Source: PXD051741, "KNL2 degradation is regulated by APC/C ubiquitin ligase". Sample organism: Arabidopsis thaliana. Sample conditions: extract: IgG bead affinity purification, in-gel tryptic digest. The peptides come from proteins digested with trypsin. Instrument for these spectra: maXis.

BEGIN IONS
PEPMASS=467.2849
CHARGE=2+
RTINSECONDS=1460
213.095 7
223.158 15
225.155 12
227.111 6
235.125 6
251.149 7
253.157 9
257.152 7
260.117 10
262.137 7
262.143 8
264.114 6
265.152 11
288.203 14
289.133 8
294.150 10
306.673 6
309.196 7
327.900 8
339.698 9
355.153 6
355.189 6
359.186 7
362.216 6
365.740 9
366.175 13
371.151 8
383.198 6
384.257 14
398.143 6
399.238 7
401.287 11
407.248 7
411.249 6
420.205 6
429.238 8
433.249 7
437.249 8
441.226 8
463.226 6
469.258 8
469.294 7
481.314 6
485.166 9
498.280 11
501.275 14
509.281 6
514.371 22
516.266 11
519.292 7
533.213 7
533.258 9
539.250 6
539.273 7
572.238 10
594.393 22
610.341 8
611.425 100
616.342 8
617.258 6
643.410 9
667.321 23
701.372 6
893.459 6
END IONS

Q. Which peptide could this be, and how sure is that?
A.
  ANHPLLIR, probability 95%

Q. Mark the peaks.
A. y_2 288.203 | y_3-NH3 384.257 | y_3 401.287 | b_4 420.205 | y_4 514.371 | y_5-NH3 594.393 | y_5 611.425